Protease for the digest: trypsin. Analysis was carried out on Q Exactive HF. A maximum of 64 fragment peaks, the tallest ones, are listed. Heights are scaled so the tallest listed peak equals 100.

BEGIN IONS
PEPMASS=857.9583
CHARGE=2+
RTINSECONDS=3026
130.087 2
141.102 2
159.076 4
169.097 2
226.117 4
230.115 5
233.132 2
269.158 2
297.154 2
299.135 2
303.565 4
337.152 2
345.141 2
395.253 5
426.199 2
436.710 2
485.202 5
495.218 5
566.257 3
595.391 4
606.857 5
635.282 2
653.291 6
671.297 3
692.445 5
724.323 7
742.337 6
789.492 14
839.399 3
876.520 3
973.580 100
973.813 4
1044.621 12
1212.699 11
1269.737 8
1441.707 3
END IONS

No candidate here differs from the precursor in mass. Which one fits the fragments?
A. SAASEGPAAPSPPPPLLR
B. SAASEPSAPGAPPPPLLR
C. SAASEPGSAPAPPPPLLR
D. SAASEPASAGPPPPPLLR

SAASEGPAAPSPPPPLLR, listed as A.

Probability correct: 0.99
Peak labels: y9 (973.580), y7 (789.492), y10 (1044.621), y12 (1212.699), y13 (1269.737), b9-H2O (724.323), b9 (742.337), b8-H2O (653.291), b6-H2O (485.202), y6 (692.445), y12++ (606.857), b3 (230.115), y5 (595.391), int(GPA) (226.117), b2 (159.076), b8 (671.297), b10 (839.399), y8 (876.520), int(GPAA) (297.154), int(PA) (169.097), b4-H2O (299.135), int(ASEG) (345.141), int(PA-CO) (141.102)